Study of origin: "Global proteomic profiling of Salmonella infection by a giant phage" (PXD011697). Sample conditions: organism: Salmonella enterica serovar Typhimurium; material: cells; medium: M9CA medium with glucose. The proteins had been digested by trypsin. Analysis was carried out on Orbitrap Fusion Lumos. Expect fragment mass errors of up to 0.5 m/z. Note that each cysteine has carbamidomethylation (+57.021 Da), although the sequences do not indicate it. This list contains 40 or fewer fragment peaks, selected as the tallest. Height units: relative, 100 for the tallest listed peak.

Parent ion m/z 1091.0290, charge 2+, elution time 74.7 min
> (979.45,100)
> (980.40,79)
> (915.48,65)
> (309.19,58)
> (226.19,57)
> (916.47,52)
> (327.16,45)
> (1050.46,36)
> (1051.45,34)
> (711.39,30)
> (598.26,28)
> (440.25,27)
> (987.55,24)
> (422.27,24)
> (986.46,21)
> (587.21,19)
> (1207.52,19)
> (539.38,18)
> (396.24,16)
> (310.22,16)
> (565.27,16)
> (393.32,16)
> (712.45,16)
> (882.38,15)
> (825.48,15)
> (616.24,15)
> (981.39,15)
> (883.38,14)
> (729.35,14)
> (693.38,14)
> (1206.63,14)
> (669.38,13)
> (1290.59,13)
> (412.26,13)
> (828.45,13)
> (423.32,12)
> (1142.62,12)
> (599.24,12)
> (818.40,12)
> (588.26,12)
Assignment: DSSPQTIVFGVAPGPYGDM(+15.99)VK, 99%
Calculated mass: 2180.0460 Da
Backbone bonds with an ion: 10 of 20
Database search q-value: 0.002
Precursor neutral mass: 2180.043 Da
Stretches of unproven order: D1-T6, G10-V11, P15-Y16, G17-D18, M19-K21
Identified fragments: {"393.32": "y3", "565.27": "y5", "598.26": "b6-H2O", "616.24": "b6", "711.39": "b7-H2O or y6-NH3", "729.35": "b7", "825.48": "y7", "828.45": "b8", "882.38": "y8", "979.45": "y9", "980.40": "y9 iso1", "1050.46": "y10", "1206.63": "y12"}